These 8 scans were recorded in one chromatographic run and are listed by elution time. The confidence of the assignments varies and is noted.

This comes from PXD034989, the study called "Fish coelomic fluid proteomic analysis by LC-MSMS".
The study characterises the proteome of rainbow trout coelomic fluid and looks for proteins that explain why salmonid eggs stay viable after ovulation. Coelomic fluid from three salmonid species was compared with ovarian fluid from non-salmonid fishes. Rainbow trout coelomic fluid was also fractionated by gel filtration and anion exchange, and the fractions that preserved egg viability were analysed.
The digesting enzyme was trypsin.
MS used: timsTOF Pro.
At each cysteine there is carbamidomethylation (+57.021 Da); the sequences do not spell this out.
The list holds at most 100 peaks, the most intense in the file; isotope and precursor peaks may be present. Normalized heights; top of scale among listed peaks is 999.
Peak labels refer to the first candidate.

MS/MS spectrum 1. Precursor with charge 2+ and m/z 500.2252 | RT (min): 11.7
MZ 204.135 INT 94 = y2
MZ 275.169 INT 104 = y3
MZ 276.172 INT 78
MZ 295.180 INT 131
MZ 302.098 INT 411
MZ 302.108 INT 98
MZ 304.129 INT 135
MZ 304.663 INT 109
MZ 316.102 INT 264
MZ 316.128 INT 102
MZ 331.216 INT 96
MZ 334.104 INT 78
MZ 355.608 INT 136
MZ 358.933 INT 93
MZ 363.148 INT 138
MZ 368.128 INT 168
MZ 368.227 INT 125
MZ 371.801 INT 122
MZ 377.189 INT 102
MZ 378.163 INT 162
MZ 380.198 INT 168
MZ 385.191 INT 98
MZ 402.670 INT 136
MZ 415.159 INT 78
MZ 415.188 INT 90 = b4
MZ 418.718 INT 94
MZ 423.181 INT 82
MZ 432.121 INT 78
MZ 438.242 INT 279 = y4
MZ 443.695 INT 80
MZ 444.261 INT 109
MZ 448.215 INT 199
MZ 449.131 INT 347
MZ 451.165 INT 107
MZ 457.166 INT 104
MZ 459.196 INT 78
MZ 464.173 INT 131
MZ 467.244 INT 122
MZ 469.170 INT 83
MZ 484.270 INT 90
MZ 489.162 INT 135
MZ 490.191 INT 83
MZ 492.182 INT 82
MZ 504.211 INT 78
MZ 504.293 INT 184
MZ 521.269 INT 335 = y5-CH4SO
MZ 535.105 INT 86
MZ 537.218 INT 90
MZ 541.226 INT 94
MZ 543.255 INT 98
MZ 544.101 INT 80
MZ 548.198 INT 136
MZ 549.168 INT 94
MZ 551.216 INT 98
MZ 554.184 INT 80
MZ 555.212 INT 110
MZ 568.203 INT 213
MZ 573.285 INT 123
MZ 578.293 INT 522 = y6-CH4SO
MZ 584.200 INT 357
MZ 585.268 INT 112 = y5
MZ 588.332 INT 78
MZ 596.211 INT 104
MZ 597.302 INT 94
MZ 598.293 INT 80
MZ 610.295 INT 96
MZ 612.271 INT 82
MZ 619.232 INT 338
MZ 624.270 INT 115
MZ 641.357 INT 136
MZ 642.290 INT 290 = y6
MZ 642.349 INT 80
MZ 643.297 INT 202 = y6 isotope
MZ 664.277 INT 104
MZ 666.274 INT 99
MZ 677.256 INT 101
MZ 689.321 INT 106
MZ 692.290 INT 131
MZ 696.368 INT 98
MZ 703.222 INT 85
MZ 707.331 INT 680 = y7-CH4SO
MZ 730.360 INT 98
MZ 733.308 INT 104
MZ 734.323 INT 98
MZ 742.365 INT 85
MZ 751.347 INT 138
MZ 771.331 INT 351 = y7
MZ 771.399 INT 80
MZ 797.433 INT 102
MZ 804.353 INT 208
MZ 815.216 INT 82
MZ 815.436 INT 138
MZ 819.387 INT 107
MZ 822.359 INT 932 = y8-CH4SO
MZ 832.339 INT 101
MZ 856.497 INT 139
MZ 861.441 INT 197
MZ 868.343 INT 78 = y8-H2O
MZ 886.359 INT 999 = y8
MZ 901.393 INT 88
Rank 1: IDEGM(ox)YAGK
Match confidence: 99%
Not ruled out: none found
Chemical formula: C42H66N10O16S
Theoretical neutral mass: 998.4379 Da
Order taken from the database: G8-K9

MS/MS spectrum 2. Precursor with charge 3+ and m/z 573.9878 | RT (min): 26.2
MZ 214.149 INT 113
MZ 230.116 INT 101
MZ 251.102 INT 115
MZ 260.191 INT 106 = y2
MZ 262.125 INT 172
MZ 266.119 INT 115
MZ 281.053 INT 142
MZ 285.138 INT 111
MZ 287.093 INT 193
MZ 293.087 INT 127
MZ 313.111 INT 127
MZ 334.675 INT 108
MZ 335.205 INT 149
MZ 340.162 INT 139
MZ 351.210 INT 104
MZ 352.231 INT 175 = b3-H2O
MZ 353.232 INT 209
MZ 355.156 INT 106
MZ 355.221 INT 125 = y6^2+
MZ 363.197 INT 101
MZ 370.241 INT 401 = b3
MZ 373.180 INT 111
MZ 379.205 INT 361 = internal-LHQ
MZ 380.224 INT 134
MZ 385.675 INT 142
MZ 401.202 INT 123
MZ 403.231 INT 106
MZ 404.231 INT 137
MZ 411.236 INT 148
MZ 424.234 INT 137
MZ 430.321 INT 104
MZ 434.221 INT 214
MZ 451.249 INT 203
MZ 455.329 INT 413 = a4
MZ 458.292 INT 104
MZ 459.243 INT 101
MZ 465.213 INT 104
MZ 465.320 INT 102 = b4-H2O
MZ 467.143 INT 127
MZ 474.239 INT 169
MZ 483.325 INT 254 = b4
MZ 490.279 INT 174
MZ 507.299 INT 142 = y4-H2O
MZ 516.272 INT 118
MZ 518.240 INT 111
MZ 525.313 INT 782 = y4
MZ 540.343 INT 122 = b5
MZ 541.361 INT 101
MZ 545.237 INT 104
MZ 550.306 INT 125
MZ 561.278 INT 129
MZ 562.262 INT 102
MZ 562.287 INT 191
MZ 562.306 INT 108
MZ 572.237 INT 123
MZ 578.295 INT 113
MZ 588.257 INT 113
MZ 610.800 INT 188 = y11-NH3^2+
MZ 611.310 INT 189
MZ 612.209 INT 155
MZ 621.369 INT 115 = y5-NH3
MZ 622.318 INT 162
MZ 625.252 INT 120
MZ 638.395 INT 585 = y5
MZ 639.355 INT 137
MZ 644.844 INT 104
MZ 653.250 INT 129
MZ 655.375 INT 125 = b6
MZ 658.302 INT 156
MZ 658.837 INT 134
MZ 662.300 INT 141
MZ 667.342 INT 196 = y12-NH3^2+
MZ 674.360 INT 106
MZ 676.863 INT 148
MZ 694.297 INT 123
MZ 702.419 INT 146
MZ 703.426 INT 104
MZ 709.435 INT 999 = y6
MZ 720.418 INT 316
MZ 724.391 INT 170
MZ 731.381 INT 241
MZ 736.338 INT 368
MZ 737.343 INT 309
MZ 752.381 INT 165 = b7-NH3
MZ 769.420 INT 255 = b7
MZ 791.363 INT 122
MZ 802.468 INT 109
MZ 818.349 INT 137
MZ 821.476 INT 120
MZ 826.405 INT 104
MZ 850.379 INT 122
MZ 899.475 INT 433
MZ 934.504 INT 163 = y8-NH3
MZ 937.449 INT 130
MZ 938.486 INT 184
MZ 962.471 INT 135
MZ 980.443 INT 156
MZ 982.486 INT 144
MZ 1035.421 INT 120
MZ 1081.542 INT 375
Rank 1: KQILGDNNQALHQLK
Match confidence: 99%
Not ruled out: none found
Chemical formula: C74H126N24O23
Theoretical neutral mass: 1718.9428 Da
Order taken from the database: K1-I3, N8-Q9, H12-Q13, L14-K15

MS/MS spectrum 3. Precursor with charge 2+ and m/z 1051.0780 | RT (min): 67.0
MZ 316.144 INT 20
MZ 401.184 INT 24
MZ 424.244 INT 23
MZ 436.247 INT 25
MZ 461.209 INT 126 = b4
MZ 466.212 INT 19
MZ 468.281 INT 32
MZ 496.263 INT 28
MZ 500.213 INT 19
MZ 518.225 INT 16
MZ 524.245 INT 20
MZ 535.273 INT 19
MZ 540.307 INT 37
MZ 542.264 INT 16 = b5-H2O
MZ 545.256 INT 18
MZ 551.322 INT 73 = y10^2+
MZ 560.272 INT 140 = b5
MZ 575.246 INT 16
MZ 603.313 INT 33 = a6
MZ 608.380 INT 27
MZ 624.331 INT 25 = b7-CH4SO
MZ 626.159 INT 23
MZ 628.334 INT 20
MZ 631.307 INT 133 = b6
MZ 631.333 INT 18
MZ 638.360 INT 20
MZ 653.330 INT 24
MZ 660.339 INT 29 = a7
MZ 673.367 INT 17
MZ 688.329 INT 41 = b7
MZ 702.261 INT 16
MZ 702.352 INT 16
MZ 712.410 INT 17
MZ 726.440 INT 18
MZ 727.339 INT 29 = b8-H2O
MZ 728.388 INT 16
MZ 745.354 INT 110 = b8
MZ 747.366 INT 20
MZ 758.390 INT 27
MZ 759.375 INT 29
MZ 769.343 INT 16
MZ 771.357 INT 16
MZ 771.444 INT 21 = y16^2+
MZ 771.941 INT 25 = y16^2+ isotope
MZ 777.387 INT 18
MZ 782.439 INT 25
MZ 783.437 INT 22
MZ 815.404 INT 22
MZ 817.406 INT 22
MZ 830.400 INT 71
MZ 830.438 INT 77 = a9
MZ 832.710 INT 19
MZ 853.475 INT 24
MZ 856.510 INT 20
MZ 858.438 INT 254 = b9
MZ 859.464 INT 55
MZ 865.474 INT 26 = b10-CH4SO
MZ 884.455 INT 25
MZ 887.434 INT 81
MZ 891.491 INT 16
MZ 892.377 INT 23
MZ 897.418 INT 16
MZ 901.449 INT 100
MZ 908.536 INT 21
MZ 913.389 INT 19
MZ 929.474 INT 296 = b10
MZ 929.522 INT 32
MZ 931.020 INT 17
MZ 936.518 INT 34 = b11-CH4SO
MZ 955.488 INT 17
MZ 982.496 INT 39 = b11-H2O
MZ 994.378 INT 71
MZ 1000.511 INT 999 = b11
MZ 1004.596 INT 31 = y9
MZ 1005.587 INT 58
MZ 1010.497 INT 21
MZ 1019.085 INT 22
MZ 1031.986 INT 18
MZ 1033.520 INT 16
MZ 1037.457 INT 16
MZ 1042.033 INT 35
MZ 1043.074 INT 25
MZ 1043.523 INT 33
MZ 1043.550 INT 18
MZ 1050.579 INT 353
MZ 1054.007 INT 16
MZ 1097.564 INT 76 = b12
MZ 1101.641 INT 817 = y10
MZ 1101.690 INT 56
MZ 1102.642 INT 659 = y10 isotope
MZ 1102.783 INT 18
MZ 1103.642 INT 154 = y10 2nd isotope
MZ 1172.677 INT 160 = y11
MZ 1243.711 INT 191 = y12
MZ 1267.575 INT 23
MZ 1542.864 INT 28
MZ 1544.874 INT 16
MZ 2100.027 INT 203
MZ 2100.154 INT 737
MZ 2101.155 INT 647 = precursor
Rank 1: LEM(ox)AVAGGLAAPPPPPIQTVR
Match confidence: 99%
Not ruled out: none found
Chemical formula: C94H157N25O27S
Theoretical neutral mass: 2100.1401 Da
Order taken from the database: L1-A4, P13-R21

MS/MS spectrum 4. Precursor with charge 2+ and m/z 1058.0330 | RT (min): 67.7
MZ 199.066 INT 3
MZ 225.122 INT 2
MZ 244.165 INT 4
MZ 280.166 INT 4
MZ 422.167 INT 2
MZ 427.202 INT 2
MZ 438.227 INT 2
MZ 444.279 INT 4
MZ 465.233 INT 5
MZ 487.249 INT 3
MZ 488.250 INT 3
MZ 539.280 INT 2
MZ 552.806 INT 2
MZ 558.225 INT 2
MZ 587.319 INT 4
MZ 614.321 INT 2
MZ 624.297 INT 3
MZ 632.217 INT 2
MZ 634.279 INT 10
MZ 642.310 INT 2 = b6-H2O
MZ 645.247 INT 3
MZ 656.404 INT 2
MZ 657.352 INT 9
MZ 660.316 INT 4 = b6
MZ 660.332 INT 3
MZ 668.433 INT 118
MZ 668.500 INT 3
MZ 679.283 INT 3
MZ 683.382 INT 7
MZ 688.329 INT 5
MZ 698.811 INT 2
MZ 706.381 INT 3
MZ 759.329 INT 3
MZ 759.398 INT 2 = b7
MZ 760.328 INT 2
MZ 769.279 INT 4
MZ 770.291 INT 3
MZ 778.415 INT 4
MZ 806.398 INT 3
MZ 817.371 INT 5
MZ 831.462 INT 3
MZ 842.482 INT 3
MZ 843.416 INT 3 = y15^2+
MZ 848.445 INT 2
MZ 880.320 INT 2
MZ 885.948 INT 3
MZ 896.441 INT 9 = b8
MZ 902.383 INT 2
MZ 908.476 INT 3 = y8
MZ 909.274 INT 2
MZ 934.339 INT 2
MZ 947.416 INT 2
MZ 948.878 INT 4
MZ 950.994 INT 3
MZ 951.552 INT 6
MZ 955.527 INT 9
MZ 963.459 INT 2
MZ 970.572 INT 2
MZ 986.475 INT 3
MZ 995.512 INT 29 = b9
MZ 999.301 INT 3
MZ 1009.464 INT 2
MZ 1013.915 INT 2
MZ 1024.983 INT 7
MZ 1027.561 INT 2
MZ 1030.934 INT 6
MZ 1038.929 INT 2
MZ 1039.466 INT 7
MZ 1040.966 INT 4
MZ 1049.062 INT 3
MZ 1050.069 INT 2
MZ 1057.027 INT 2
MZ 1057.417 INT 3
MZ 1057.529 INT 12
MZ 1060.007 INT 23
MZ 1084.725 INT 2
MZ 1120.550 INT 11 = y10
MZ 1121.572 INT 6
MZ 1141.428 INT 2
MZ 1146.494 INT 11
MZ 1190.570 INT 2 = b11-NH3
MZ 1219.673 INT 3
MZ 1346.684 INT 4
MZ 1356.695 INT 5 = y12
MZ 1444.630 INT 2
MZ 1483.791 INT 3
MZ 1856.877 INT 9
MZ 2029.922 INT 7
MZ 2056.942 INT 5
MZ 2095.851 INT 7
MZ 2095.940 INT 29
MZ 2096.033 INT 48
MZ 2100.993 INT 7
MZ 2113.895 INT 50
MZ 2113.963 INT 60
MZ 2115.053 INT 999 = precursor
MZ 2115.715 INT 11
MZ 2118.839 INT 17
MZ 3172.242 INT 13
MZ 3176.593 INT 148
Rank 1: NTLTTEVHVPDYDIEAGIK
Match confidence: 60%
Not ruled out: none found

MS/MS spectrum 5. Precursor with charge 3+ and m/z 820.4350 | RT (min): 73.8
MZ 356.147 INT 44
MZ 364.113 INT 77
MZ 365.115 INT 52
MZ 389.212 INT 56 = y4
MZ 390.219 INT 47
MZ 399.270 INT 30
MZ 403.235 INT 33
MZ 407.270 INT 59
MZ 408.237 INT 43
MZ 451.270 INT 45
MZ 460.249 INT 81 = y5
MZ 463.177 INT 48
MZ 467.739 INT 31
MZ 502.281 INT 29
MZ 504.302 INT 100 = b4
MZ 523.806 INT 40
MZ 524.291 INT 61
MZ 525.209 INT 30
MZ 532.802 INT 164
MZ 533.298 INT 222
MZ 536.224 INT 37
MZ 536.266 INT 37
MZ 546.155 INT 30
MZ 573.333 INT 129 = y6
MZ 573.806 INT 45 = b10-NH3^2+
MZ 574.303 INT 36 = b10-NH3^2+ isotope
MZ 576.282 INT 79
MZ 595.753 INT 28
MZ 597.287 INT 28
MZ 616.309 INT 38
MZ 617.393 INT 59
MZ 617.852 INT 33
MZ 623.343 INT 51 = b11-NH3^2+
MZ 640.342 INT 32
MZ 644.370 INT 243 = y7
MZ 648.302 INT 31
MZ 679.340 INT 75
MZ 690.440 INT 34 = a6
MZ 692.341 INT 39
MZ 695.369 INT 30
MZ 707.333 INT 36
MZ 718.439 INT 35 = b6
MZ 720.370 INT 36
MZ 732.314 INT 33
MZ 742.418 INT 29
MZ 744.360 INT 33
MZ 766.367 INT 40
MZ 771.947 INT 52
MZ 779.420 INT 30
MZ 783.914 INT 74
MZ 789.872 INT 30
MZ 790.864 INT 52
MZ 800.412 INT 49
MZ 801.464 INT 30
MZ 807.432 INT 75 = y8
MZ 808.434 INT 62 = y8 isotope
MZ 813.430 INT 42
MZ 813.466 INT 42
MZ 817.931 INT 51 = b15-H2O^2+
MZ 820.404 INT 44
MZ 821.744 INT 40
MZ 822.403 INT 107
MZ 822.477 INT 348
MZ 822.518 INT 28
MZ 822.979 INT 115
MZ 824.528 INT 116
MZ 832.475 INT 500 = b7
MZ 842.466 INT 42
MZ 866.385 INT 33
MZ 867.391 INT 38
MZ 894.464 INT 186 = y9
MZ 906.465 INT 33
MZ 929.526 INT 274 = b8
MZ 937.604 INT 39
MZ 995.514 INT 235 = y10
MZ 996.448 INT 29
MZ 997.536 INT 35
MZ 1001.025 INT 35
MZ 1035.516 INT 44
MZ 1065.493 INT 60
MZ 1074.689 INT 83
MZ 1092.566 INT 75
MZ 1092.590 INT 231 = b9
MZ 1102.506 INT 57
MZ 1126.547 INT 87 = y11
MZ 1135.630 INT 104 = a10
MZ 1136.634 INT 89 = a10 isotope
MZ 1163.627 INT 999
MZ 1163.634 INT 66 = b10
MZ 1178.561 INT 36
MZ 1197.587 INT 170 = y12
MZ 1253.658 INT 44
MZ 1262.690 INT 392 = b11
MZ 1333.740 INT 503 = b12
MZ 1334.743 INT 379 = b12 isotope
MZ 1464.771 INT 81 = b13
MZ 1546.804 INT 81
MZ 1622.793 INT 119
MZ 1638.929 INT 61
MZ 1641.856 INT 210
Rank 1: RLPHLTNPYAVAMTSYALANAGK
Match confidence: 99%
Not ruled out: none found
Chemical formula: C110H175N31O31S
Theoretical neutral mass: 2458.2791 Da
Order taken from the database: R1-H4, L5-T6, N20-K23

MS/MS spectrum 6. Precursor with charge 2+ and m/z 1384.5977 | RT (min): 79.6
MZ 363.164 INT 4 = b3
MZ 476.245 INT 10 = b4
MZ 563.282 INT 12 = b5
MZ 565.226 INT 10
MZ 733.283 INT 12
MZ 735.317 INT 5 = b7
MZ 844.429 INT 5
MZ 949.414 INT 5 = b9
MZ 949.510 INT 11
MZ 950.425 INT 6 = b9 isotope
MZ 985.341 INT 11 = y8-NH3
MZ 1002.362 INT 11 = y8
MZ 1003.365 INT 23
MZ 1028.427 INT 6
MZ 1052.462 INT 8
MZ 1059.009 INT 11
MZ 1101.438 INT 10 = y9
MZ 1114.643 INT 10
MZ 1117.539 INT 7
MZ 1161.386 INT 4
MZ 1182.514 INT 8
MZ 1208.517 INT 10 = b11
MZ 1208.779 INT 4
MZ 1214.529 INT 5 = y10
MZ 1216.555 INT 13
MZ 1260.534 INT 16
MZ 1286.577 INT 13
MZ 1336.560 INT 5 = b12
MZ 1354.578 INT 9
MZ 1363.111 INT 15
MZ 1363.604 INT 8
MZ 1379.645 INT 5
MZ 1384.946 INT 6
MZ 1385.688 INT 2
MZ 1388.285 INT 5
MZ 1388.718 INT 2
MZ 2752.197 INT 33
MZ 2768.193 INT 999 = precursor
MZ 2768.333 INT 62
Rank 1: AQYISDGDVCVQAFLVCCTEM(ox)ASK
Match confidence: 60%
Not ruled out: none found

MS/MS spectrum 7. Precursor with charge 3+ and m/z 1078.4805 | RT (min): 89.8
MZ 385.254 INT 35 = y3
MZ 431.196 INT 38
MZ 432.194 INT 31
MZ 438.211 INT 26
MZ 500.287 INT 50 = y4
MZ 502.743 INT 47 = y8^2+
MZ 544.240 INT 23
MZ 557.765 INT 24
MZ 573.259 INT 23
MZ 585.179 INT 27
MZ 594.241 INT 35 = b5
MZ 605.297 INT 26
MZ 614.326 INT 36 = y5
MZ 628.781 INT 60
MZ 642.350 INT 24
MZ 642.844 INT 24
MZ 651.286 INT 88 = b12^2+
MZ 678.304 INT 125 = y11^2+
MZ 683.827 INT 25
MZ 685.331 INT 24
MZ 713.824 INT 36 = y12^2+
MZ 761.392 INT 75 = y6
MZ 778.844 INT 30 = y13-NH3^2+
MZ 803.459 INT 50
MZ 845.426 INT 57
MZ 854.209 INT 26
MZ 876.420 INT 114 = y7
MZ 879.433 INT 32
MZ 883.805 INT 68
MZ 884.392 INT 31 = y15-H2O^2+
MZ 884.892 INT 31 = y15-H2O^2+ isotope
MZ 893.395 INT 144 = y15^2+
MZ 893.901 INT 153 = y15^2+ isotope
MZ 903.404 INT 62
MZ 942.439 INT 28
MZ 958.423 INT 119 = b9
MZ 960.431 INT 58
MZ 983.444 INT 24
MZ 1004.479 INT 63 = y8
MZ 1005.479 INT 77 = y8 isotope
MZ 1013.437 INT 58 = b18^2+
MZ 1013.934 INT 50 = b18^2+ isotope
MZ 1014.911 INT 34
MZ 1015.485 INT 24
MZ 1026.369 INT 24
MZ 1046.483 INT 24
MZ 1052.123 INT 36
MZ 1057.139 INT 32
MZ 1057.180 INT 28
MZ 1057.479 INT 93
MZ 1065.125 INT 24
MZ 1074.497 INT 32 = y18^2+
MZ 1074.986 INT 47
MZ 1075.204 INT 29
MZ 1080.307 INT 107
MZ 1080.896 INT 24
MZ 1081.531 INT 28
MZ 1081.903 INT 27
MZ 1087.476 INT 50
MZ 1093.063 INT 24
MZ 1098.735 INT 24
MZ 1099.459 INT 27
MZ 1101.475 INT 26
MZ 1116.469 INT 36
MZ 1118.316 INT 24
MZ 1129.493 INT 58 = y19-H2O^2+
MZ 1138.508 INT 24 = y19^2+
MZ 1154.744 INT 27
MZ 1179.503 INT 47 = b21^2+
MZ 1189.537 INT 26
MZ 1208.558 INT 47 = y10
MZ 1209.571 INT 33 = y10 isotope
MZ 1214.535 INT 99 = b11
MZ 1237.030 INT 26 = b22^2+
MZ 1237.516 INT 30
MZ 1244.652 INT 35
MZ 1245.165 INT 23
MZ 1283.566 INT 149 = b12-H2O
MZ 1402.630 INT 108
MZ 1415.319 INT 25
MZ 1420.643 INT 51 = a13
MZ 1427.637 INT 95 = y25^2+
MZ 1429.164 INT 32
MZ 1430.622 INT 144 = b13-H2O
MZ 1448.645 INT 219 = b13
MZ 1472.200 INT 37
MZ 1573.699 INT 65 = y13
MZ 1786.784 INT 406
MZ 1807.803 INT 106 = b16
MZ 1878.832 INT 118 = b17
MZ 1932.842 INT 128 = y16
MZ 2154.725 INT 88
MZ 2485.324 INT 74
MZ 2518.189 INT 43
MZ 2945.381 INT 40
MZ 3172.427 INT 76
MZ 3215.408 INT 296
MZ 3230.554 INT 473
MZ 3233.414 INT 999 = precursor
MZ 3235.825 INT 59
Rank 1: TDYDVGHAVQQSFPDFAM(ox)GFQDFNDPLR
Match confidence: 99%
Not ruled out: none found
Chemical formula: C144H201N37O47S
Theoretical neutral mass: 3232.4196 Da
Order taken from the database: T1-Y3, D4-V5, G6-V9, P14-D15, G19-F20, P26-R28

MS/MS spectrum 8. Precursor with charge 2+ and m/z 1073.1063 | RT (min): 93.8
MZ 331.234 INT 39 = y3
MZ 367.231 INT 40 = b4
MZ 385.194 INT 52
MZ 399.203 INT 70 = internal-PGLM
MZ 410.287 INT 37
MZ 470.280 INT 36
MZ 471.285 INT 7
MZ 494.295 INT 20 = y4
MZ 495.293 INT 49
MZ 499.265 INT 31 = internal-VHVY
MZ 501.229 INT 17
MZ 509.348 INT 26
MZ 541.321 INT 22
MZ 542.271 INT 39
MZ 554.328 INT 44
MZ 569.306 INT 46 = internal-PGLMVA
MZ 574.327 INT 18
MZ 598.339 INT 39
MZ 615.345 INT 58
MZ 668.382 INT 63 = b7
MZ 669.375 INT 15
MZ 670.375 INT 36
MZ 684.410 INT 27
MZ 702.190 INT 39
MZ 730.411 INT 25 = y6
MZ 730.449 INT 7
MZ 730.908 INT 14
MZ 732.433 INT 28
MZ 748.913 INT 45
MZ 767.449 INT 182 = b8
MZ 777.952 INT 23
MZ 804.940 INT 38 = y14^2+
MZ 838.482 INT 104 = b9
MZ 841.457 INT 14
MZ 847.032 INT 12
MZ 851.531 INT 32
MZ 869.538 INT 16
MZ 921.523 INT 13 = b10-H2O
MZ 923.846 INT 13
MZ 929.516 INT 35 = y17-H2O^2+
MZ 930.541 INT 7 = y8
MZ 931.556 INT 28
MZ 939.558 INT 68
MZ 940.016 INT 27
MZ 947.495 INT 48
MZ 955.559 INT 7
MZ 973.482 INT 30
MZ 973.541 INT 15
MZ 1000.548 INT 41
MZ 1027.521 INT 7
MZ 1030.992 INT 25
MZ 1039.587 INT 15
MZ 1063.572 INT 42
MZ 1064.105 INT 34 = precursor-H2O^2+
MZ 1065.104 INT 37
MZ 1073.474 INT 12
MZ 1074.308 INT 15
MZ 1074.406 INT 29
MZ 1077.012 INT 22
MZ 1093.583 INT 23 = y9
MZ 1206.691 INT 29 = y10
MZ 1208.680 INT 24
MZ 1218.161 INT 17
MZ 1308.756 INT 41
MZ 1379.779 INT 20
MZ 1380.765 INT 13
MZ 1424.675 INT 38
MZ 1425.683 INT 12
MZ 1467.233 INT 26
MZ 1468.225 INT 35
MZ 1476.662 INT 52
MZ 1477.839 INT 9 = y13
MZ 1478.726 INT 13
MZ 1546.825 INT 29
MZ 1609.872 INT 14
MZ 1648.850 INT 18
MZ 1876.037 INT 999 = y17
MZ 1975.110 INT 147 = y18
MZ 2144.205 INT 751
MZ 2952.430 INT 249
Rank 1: AVVPGLMVATLYTVHVYALK
Match confidence: 99%
Not ruled out: none found
Chemical formula: C102H165N23O25S
Theoretical neutral mass: 2144.2068 Da
Order taken from the database: A1-V2, G5-L6, T13-V14, H15-V16, A18-K20